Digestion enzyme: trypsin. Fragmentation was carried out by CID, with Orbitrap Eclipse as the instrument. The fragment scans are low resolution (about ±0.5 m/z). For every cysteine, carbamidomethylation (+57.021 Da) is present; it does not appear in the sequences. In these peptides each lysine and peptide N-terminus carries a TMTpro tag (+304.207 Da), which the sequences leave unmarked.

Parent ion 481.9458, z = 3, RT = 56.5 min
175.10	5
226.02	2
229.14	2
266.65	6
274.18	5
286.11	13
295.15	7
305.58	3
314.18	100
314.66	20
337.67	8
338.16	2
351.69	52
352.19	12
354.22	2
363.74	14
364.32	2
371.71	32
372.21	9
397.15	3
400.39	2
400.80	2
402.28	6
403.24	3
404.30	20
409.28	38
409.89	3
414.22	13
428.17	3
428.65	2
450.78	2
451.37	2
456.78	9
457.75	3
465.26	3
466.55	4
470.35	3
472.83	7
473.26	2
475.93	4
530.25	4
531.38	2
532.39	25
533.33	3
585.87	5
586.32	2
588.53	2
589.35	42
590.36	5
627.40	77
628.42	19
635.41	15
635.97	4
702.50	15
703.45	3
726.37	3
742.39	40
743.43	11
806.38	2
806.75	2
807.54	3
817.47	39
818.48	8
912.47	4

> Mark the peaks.
y(1) at 175.10 | y(2) at 274.18 | y(3) at 402.28 | y(4) at 530.25 | y(5) at 627.40 | y(5)²⁺ at 314.18 | y(6) at 742.39 | y(6)²⁺ at 371.71 | y(7)²⁺ at 428.17 | y(8) at 912.47 | y(8)²⁺ at 456.78 | b(1) at 404.30 | b(2) at 532.39 | b(3) at 589.35 | b(4) at 702.50 | b(4)²⁺ at 351.69 | b(5) at 817.47 | b(5)²⁺ at 409.28 | b(8)²⁺ at 585.87 | b(9)²⁺ at 635.41 | b(2) iso1 at 533.33 | b(3) iso1 at 590.36 | y(5) iso1 at 628.42 | b(4) iso1 at 703.45 | y(6) iso1 at 743.43 | b(5) iso1 at 818.48

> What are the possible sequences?
VQGLDPQQVR (99%)